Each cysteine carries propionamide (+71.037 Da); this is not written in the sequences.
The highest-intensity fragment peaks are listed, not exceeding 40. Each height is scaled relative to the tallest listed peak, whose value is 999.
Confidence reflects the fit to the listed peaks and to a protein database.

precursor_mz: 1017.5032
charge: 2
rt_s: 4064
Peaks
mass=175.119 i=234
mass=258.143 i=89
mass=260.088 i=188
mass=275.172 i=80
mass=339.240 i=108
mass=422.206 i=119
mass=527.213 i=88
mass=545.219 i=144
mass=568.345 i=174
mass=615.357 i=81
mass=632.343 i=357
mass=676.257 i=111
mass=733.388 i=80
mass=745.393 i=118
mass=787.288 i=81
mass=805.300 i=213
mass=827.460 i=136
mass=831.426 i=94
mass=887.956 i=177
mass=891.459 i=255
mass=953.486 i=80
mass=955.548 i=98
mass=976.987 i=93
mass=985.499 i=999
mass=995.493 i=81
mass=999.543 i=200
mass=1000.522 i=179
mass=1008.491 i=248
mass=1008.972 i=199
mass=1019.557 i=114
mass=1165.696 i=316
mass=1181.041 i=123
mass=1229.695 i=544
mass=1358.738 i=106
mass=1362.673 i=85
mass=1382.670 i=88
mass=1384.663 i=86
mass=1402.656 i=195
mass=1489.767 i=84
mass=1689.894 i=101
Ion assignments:
275.17  y2 +QK
422.21  y3 +M(ox)
632.34  y5 +PL
733.39  y6 +T
891.46  y8 +GT
1019.56  y9 +K
1229.70  y11 +PL
615.36  y11 2+
1358.74  y12 +E
1489.77  y13 +M
745.39  y13 2+
831.43  y15 2+ +GD
887.96  y16 2+ +L
260.09  b3 +SGD
545.22  b6 +LGD
676.26  b7 +M
805.30  b8 +E
1402.66  b14
258.14  y2-NH3
568.35  y5-CH4SO
827.46  y8-CH4SO
1165.70  y11-CH4SO
527.21  b6-H2O
787.29  b8-H2O
1384.66  b14-H2O
985.50  precursor-CH4SO 2+
1008.49  precursor-H2O 2+
1008.97  precursor-NH3 2+
339.24  PLK internal
First choice: SGDLGDMEPLKGTTPLM(ox)QK
Estimated confidence: 0.99
Modified residues: oxidation on M17 | Mass error: +5.4 ppm | Matched intensity: 80% | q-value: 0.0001 | Species: Homo sapiens | Measured neutral mass: 2032.992 Da

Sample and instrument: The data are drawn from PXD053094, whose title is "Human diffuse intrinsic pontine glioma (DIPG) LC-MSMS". Species sampled: Homo sapiens. Sample conditions: material: anti-Flag immunoprecipitate from whole-cell lysate; extract: Flag affinity pull-down, SDS-PAGE gel bands. Proteins were digested with trypsin. Spectra were acquired by HCD fragmentation; the instrument was Q Exactive HF.